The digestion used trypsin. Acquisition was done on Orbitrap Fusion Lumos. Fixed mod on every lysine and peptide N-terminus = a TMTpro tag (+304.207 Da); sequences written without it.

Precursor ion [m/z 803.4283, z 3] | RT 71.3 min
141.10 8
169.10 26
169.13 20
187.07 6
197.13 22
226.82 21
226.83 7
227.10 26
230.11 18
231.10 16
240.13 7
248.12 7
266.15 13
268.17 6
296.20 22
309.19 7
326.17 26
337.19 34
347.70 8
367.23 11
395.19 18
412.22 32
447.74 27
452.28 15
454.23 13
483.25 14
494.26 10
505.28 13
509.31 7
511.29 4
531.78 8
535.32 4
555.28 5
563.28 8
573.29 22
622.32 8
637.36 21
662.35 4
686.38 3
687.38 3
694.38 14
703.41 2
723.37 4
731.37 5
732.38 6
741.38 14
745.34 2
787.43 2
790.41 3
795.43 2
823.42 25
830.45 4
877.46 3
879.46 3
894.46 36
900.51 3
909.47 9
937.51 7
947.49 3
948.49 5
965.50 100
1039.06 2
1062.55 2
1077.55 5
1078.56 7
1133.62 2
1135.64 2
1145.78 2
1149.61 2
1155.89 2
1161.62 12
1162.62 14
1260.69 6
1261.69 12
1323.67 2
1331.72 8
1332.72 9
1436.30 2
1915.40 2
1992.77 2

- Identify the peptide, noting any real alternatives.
  FGQGEAAPVVAPAPAPAPEVQT, 99%

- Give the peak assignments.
  - 230.11: y2-H2O
- 231.10: y2-NH3
- 240.13: int. AAP
- 248.12: y2
- 266.15: int. PAP
- 268.17: int. APV
- 296.20: int. PVV
- 326.17: int. PEV
- 337.19: int. APAP
- 367.23: int. APVV
- 395.19: int. PAPE
- 452.28: b1
- 454.23: int. PEVQ
- 494.26: int. PAPEV
- 505.28: int. PAPAPA
- 509.31: b2
- 535.32: int. PVVAPA
- 555.28: y5-H2O
- 563.28: int. PAPAPE
- 573.29: y5
- 622.32: int. PAPEVQ
- 637.36: b3
- 694.38: b4
- 723.37: y7-H2O
- 741.38: y7
- 795.43: a5
- 823.42: b5
- 894.46: b6
- 909.47: y9
- 937.51: a7
- 947.49: b7-H2O
- 965.50: b7
- 1062.55: b8
- 1077.55: y11
- 1078.56: y11 M+1
- 1133.62: a9
- 1161.62: b9
- 1162.62: b9 M+1
- 1260.69: b10
- 1331.72: b11
- 1332.72: b11 M+1

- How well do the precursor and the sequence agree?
  Against the calculated m/z of 803.4309, the error is -3.2 ppm.